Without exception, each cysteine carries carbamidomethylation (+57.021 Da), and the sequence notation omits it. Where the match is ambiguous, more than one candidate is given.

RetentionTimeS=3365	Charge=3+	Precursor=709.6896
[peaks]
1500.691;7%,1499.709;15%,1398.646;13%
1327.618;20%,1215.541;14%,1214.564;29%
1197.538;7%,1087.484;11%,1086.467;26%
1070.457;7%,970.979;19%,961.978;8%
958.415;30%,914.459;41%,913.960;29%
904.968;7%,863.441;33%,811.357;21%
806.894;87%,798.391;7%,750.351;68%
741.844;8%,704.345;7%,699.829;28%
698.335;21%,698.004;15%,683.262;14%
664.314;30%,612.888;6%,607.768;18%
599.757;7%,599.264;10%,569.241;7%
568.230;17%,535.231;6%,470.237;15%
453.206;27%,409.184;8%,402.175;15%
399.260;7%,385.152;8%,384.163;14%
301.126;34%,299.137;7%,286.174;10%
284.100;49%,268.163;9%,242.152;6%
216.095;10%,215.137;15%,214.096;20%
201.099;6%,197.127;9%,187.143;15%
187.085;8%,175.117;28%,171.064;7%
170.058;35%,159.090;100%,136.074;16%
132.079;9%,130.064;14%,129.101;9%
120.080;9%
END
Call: WNTLLTALQQFKDDYDR
Probability correct: 99%
Other contenders: none in contention
Mods: none; Calculated mass: 2126.0433 Da; Stretches of unproven order: Y15-D16
Fragment assignments: 120.080 is immonium F, 136.074 is immonium Y, 159.090 is immonium W, 175.117 is y1, 187.143 is int. TL-28, 197.127 is int. TL-18, 215.137 is int. TL, 216.095 is int. NT, 268.163 is int. LTA-18, 284.100 is b2-17, 286.174 is int. LTA, 301.126 is b2, 384.163 is b3-18, 385.152 is b3-17, 402.175 is b3, 453.206 is y3, 535.231 is y8-17^2, 568.230 is y4, 599.264 is y9-17^2, 607.768 is y9^2, 664.314 is y10^2, 683.262 is y5, 699.829 is y11^2, 741.844 is y12-17^2, 750.351 is y12^2, 798.391 is y13-17^2, 806.894 is y13^2, 811.357 is y6, 863.441 is y14^2, 904.968 is y15-18^2, 913.960 is y15^2, 914.459 is y15^2 iso1, 958.415 is y7, 961.978 is y16-18^2, 970.979 is y16^2, 1086.467 is y8, 1327.618 is y10, 1398.646 is y11, 1499.709 is y12

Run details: Digestion was done with trypsin. Measured on Orbitrap Exploris 480 (HCD).